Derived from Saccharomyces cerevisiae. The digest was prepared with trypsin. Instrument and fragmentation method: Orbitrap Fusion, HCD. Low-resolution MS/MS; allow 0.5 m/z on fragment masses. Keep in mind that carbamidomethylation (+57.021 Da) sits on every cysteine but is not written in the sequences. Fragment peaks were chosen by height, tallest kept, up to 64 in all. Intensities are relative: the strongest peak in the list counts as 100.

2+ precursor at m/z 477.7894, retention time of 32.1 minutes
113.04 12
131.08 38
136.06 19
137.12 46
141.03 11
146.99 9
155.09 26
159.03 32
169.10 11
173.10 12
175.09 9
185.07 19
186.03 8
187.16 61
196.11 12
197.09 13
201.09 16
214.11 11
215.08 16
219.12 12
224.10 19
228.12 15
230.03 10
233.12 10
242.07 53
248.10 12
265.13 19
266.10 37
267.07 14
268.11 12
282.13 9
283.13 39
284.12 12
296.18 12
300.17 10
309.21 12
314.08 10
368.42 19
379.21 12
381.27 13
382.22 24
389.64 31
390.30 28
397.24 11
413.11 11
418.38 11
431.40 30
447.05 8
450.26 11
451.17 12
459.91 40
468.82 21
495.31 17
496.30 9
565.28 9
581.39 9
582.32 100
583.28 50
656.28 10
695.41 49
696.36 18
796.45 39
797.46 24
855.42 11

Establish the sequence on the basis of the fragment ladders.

A neutral mass of 953.564 Da follows from the precursor at m/z 477.7894 with charge 2+.

y ions read from the C-terminal end; the starting point is water plus a proton (19.018):
y(n) 155.09: +136.07 = a gap (residues unknown)
y(n) 283.13: +128.04 = K/Q
y(n) 382.22: +99.09 = V
y(n) 495.31: +113.09 = L/I
y(n) 582.32: +87.01 = S
y(n) 695.41: +113.09 = L/I
y(n) 796.45: +101.04 = T
Step from the final y ion to the whole peptide (MH+): 158.12 = a gap consistent with A + S, or G + T

These singly charged ions give only part of the sequence: <158.12>TLSLV(K/Q)<136.07>. L = Leu or Ile.

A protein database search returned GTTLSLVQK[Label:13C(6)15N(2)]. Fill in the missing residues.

GT weighs 158.069, for the gap of 158.12.
K[Label:13C(6)15N(2)] weighs 136.109, for the gap of 136.07.
The peptide's calculated mass is 953.564 Da.

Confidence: confident
Assignments:
- a2, 131.08
- y1-18, 137.12
- b2-18, 141.03
- y1, 155.09
- b2, 159.03
- b3-18, 242.07
- y4^2+, 248.10
- y2-18, 265.13
- y2-17, 266.10
- y2, 283.13
- y3, 382.22
- precursor-18^2+, 468.82
- y4, 495.31
- y5-17, 565.28
- y5, 582.32
- y5 iso1, 583.28
- y6, 695.41
- y6 iso1, 696.36
- y7, 796.45
- y7 iso1, 797.46